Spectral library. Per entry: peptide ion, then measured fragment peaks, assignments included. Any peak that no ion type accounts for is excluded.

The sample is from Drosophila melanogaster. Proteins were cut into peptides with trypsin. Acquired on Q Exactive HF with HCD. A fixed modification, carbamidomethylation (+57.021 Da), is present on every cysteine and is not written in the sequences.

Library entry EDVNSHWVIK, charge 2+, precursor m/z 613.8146
(147.113,999) = y1
(245.077,966) = b2
(86.097,874) = Imm-L/I
(129.102,668) = y1-H2O
(130.086,646) = y1-NH3
(217.082,639) = a2
(110.072,559) = Imm-H
(260.197,434) = y2
(545.342,284) = y4
(883.478,282) = y7
(227.066,271) = b2-H2O
(769.433,248) = y6
(102.055,200) = a1
(949.412,189) = b8-H2O
(664.270,186) = b6-H2O
(604.804,185) = prec-H2O²⁺
(850.348,156) = b7-H2O
(682.404,153) = y5
(967.432,137) = b8
(982.533,131) = y8
(491.779,125) = y8²⁺
(159.091,112) = Imm-W
(868.362,112) = b7
(525.223,111) = internal NSHW
(333.192,98) = y5-NH3²⁺
(411.178,98) = internal SHW
(88.040,97) = Imm-D
Estimated confidence: secure

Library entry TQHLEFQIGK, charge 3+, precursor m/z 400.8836
(86.097,999) = Imm-L/I
(120.081,653) = Imm-F
(84.045,503) = Imm-E-H2O
(204.134,495) = y2
(110.072,403) = Imm-H
(84.081,369) = Imm-K-NH3
(129.102,367) = y1-H2O
(147.113,293) = y1
(317.219,233) = y3
(428.250,233) = y4-NH3
(367.172,206) = b3
(130.087,180) = y1-NH3
(101.072,143) = Imm-Q
(186.124,118) = y2-H2O
(251.150,110) = internal HL
(609.302,109) = b5
(362.182,106) = internal HLE-H2O
(102.056,103) = Imm-E
(349.162,100) = b3-H2O
(591.289,94) = b5-H2O
(480.257,91) = b4
(276.133,81) = internal FQ
(592.353,75) = y5
(223.155,39) = internal HL-CO
(427.268,39) = y4-H2O
(462.249,38) = b4-H2O
(380.193,37) = internal HLE
(721.391,34) = y6
(756.367,32) = b6
(834.473,31) = y7
(379.211,29) = internal QHL
(445.279,28) = y4
(187.108,28) = y2-NH3
(541.790,26) = y9-NH3²⁺
(101.108,24) = Imm-K
(486.269,23) = y8²⁺
Estimated confidence: secure

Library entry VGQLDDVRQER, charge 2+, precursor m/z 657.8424
(344.198,999) = y5²⁺
(175.119,564) = y1
(401.712,522) = y6²⁺
(285.156,337) = b3
(101.071,285) = Imm-Q
(129.103,242) = a2
(687.388,233) = y5
(900.414,191) = y7-NH3
(1140.552,182) = b10
(1013.499,152) = y8-NH3
(608.310,142) = y10²⁺
(571.292,133) = y4-NH3
(785.391,132) = y6-NH3
(432.221,110) = y3
(802.416,97) = y6
(157.097,94) = b2
(670.357,83) = y5-NH3
(186.087,56) = internal GQ
(648.837,54) = prec-H2O²⁺
(112.087,53) = Imm-R-NH3
(515.767,46) = y8²⁺
(579.804,40) = y9²⁺
(513.271,40) = b5
(129.112,39) = Imm-R
(1112.573,38) = a10
(562.274,35) = b10-NH3²⁺
Estimated confidence: secure

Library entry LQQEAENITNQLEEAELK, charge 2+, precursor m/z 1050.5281
(1174.597,999) = y10
(1401.723,464) = y12
(242.150,422) = b2
(1601.806,323) = y14
(1287.680,316) = y11
(1530.769,314) = y13
(1073.547,295) = y9
(831.444,272) = y7
(460.276,260) = y4
(718.361,257) = y6
(258.108,228) = internal QE
(370.208,223) = b3
(796.357,216) = b7-NH3
(260.197,211) = y2
(1730.838,190) = y15
(589.320,190) = y5
(499.252,168) = b4
(959.505,159) = y8
(240.098,158) = internal QE-H2O
(329.145,157) = internal QEA
(201.087,138) = internal EA
(926.455,138) = b8
(225.123,138) = b2-NH3
(389.240,119) = y3
(909.439,111) = b8-NH3
(813.384,111) = b7
(147.113,106) = y1
(312.118,104) = internal EAE-H2O
(371.233,101) = y3-H2O
(942.467,92) = y8-NH3
(257.124,91) = internal QQ
(699.327,88) = b6
(353.181,86) = b3-NH3
(570.288,84) = b5
(1513.730,81) = y13-NH3
(330.130,79) = internal EAE
(920.947,79) = y16-H2O²⁺
(458.189,73) = internal QEAE
(230.113,69) = internal QE-CO
Estimated confidence: secure